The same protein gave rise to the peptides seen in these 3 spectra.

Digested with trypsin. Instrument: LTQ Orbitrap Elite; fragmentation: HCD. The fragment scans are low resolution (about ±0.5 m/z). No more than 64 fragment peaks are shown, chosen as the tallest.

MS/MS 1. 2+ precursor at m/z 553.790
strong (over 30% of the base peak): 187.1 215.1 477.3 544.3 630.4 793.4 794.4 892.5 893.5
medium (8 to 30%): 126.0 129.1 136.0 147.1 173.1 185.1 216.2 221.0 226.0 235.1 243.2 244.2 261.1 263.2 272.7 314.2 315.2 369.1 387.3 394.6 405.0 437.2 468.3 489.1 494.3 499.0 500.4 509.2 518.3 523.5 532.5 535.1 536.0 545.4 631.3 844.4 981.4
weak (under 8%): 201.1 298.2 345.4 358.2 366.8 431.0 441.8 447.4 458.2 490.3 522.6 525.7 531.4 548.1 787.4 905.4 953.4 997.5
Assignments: {"147.1": "y1 +K", "244.2": "y2 +P", "630.4": "y6", "793.4": "y7 +Y", "892.5": "y8 +V", "215.1": "b2 +TL", "314.2": "b3 +V", "477.3": "b4 +Y", "129.1": "y1-H2O", "298.2": "y3-NH3", "187.1": "a2", "544.3": "precursor-H2O(2+)", "136.0": "Y immonium", "631.3": "y6 M+1", "794.4": "y7 M+1", "893.5": "y8 M+1"}
Peptide: TLVYGEEAPK
Confidence: 0.99

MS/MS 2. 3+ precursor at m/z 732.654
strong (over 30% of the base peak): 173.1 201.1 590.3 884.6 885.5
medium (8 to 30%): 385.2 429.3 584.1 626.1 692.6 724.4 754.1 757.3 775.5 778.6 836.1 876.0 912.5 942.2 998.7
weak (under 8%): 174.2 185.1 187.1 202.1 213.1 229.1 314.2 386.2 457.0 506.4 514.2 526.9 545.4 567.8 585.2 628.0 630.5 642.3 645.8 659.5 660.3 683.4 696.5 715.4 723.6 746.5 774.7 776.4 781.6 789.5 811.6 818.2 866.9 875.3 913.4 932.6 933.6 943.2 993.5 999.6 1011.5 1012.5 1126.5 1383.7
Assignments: {"514.2": "y5", "775.5": "y8 +GGF", "912.5": "y9 +H", "1011.5": "y10 +V", "506.4": "y10(2+)", "1126.5": "y11 +D", "1383.7": "y14 +GTV", "692.6": "y14(2+)", "778.6": "y16(2+) +GD", "836.1": "y17(2+) +D", "884.6": "y18(2+) +P", "590.3": "y18(3+)", "942.2": "y19(2+) +D", "998.7": "y20(2+) +L", "201.1": "b2 +SI", "314.2": "b3 +L", "429.3": "b4 +D", "757.3": "y8-H2O", "993.5": "y10-H2O", "683.4": "y14-H2O(2+)", "526.9": "b11-H2O(2+)", "173.1": "a2", "584.1": "y18-H2O(3+) or b12-H2O(2+)", "776.4": "y8 M+1", "913.4": "y9 M+1", "1012.5": "y10 M+1"}
Peptide: SILDPDGDGTVDVHGGFHDAGD
Confidence: 0.99

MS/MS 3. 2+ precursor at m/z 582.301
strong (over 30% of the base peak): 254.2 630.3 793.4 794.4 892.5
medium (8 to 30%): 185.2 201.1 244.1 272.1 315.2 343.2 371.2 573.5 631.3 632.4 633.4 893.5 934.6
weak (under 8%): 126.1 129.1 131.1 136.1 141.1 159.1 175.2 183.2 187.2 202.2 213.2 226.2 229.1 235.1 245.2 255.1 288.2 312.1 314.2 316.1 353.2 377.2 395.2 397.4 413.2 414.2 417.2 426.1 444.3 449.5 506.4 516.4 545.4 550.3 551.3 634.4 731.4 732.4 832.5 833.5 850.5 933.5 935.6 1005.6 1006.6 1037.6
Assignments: {"315.2": "y3 +APK", "444.3": "y4 +E", "630.3": "y6 +GE", "793.4": "y7 +Y", "892.5": "y8 +V", "1005.6": "y9 +L", "159.1": "b2 +GT", "272.1": "b3 +L", "371.2": "b4 +V", "129.1": "y1-H2O", "226.2": "y2-H2O", "141.1": "b2-H2O", "254.2": "b3-H2O", "353.2": "b4-H2O", "516.4": "b5-H2O", "131.1": "a2", "343.2": "a4", "244.1": "y2 or a3", "573.5": "precursor-H2O(2+)", "136.1": "Y immonium", "631.3": "y6 M+1", "794.4": "y7 M+1", "893.5": "y8 M+1", "1006.6": "y9 M+1"}
Peptide: GTLVYGEEAPK
Confidence: 0.99

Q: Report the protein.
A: cellulase (Ccel_1648, B8I2K6, Ruminiclostridium cellulolyticum).

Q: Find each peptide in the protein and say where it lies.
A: SILDPDGDGTVDVHGGFHDAGD (112-133), GTLVYGEEAPK (707-717), TLVYGEEAPK (708-717).

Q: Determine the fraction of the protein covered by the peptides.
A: They cover 3% of the protein, 33 of its 949 residues.